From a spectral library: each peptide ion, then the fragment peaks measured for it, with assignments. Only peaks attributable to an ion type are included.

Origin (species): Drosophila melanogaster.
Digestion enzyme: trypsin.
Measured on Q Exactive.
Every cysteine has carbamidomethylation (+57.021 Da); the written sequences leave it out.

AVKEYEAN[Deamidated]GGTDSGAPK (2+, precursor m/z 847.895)
129.103 (100) (y1-H2O)
147.113 (15) (y1)
226.155 (20) (y2-H2O)
244.165 (60) (y2)
428.250 (37) (b4)
459.254 (21) (y5)
762.846 (41) (y15 2+)
789.381 (27) (y9)
904.402 (29) (y10)
975.436 (41) (y11)
1104.494 (30) (y12)
1267.537 (47) (y13)
1396.575 (27) (y14)
Confidence in the match: 98%

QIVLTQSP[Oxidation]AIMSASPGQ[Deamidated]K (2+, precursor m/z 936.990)
129.102 (8) (y1-H2O)
147.113 (10) (y1)
296.196 (34) (internal VLT-H2O)
298.176 (15) (internal P[Oxidation]AI)
314.207 (14) (internal VLT)
317.145 (24) (internal TQS)
324.191 (69) (b3-NH3)
343.197 (9) (internal LTQ)
430.229 (100) (y4)
437.274 (34) (b4-NH3)
516.250 (13) (internal P[Oxidation]AIMS)
517.260 (29) (y5)
538.322 (52) (b5-NH3)
552.270 (9) (y11 2+)
675.326 (36) (y7)
753.414 (22) (b7-NH3)
806.369 (27) (y8)
1085.526 (9) (y11-H2O)
1103.539 (94) (y11)
1190.580 (59) (y12)
1318.629 (20) (y13)
1319.632 (20) (y13 isotope)
1419.681 (18) (y14)
1420.674 (21) (y14 isotope)
Confidence in the match: 85%
Other candidates: QIVLTQSPAIM[Oxidation]SASPGQ[Deamidated]K, 15%

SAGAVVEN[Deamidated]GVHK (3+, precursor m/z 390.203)
84.045 (13) (imm(E-H2O))
84.081 (17) (imm(K-NH3))
101.071 (8) (internal AG-CO)
102.055 (21) (imm(E))
110.071 (21) (imm(H))
129.066 (8) (internal AG)
129.102 (16) (y1-H2O)
130.086 (5) (y1-NH3)
131.081 (100) (a2)
143.118 (7) (internal AV-CO)
147.112 (12) (y1)
159.076 (34) (b2)
171.113 (4) (internal AV)
171.149 (22) (internal VV-CO)
199.144 (9) (internal VV)
200.103 (6) (internal AGA)
201.123 (4) (internal VE-CO)
216.098 (13) (b3)
228.134 (30) (internal GAV)
229.118 (4) (internal VE)
237.134 (3) (internal VH)
259.140 (6) (a4)
266.161 (11) (y2-H2O)
269.123 (7) (b4-H2O)
284.171 (23) (y2)
287.134 (18) (b4)
299.172 (3) (internal AGAV)
327.200 (3) (internal GAVV)
333.664 (7) (y6-H2O 2+)
358.208 (6) (a5)
368.192 (5) (b5-H2O)
386.202 (10) (b5)
392.204 (5) (y7 2+)
409.182 (5) (internal N[Deamidated]GVH)
440.261 (12) (y4)
441.736 (3) (y8 2+)
555.288 (29) (y5)
666.319 (17) (y6-H2O)
684.330 (32) (y6)
783.398 (25) (y7)
882.462 (4) (y8)
Confidence in the match: 99%